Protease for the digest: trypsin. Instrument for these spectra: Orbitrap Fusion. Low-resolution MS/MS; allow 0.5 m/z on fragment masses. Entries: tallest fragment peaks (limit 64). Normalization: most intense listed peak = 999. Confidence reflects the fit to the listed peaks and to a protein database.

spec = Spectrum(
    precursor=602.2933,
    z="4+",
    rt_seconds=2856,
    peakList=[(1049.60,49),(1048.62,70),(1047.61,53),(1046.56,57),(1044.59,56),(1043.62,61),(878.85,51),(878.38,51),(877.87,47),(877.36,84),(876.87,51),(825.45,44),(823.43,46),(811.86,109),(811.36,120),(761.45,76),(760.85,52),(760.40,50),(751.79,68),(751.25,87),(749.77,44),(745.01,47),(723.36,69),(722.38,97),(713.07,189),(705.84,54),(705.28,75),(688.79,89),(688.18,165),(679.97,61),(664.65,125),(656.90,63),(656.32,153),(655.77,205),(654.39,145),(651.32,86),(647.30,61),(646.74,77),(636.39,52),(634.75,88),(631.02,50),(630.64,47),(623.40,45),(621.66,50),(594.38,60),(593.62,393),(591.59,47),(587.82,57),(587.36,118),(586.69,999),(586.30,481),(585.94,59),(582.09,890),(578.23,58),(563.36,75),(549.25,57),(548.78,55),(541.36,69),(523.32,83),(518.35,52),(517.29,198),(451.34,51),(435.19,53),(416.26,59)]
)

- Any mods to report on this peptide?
  Yes. To be listed: a TMTpro tag on the N-terminus, oxidation on M5 and carbamidomethylation on C9.

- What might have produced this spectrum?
  (+304.21)-AFQAM(+15.99)QVHC(+57.02)NNMHTLGAR - high

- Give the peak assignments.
  416.26 = y4 | 517.29 = y5 | 518.35 = y5 iso1 | 523.32 = b2 | 586.30 = y15+++ | 623.40 = a3 | 651.32 = b3 | 654.39 = y6 | 655.77 = y11++ | 664.65 = b14+++ | 688.79 = b9-NH3++ or b9-H2O++ | 722.38 = b4 | 811.36 = b11++ | 877.36 = b12++

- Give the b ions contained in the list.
  b2, b3, b4, b11, b12 and b14.